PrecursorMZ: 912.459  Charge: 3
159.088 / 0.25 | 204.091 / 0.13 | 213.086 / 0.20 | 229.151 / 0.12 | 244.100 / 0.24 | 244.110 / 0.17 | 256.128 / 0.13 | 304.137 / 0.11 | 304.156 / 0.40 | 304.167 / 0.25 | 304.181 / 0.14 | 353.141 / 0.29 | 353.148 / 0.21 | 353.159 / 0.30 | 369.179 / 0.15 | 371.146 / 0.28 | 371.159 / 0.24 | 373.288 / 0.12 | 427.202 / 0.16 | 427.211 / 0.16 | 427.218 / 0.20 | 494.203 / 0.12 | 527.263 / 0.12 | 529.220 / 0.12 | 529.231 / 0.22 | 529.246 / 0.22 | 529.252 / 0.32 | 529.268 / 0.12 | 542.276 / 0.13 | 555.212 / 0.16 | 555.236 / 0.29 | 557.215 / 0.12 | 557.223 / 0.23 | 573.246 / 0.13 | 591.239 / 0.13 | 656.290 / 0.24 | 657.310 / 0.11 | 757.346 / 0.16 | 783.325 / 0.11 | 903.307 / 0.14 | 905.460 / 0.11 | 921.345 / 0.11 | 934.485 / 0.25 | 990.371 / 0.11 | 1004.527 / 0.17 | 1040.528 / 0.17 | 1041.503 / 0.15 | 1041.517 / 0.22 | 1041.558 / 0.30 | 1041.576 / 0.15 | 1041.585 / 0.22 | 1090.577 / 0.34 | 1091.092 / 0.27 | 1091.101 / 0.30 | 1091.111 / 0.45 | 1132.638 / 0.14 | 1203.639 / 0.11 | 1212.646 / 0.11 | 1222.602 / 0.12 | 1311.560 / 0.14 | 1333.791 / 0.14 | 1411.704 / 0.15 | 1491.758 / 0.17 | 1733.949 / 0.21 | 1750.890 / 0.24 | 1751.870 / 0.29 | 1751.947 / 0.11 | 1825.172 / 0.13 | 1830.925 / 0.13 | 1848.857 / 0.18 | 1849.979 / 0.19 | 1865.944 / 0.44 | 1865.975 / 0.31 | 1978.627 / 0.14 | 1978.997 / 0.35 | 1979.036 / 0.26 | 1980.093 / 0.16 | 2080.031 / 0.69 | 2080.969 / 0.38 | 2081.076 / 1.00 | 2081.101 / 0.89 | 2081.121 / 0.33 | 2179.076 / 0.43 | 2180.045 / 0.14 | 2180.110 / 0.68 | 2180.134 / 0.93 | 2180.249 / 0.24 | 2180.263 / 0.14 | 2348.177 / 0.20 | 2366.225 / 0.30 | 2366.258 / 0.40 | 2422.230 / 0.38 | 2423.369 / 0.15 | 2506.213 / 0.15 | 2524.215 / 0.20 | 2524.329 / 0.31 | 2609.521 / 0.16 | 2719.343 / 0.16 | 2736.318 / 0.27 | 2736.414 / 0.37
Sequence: DPTGWVTIDENTGSIKVFRSLDRE
Match confidence: probable
Formula: C119H187N33O41
Bonds covered: 8 of 23
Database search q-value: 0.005
Source protein: Desmocollin-2 (DSC2, Q02487)
Protein positions: 513-536
Taxon: Homo sapiens
Neutral mass: 2734.355 Da
Order not fixed by the main ion series: D1-P2, W5-V6, E10-D22, R23-E24
Identified fragments:
304.167 y2
1750.890 y15
1865.944 y16
1979.036 y17
2080.031 y18
1040.528 y18^2
2422.230 y21
213.086 b2
371.159 b4
757.346 b7
905.460 y7-17
1004.527 y8-17
2348.177 y20-17
2506.213 y22-17
353.148 b4-18
1311.560 b12-18

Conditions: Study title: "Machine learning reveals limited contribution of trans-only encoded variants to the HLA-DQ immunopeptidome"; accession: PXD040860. The biological material was derived from Homo sapiens. Sample conditions: run type: fraction series; strain: IHW09052; material: HLA-homozygous B lymphoblastoid cells; medium: RPMI with 15% fetal bovine serum and sodium pyruvate; extract: HLA-DQ-bound peptides (SPVL3 antibody affinity eluate); fraction: RP-HPLC fraction 23. Enzyme field: none; sample not digested. Data acquired on TripleTOF 5600.